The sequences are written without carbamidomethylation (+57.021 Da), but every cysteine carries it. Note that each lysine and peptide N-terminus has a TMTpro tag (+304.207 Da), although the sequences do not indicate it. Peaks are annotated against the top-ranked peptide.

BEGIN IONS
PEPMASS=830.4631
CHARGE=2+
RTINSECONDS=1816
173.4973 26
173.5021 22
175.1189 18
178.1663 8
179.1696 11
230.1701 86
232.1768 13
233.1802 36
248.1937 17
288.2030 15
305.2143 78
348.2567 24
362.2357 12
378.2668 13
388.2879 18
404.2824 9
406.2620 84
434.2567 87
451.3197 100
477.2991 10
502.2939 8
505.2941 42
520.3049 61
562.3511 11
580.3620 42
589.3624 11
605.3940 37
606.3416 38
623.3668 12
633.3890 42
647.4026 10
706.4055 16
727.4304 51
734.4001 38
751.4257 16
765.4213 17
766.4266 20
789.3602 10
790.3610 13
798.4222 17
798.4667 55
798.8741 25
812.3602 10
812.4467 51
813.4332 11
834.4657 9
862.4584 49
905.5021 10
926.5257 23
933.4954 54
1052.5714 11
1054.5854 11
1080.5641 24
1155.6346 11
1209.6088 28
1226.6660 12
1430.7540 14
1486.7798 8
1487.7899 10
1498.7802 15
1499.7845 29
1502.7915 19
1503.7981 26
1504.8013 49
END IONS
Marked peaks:
cleaved tag: 305.2143
a1: 406.2620
b1: 434.2567
y1: 451.3197
a2: 477.2991
b2: 505.2941
y2-18: 562.3511
y2: 580.3620
b3: 606.3416
a4: 706.4055
y3: 727.4304
b4: 734.4001
y4: 798.4667
a5: 834.4657
b5: 862.4584
a6: 905.5021
y5: 926.5257
b6: 933.4954
a7: 1052.5714
y6: 1054.5854
b7: 1080.5641
y7: 1155.6346
b8: 1209.6088
y8: 1226.6660
Assignment: EATQQAFEK, probability 99%
Theoretical neutral mass: 1658.9125 Da
Precursor mass error: -0.5 ppm
Intensity explained: 51%
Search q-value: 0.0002
Source protein: E3 ubiquitin-protein ligase listerin (Ltn1, F1M9Q3)
Residues: 154-162
Protein's organism: Rattus norvegicus
Order not shown by the fragments: none

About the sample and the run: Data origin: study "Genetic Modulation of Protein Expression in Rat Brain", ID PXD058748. The sample was sourced from Rattus norvegicus. Sample details: material: whole brain. Proteins were subjected to digestion with trypsin. Acquisition: HCD on Orbitrap Fusion.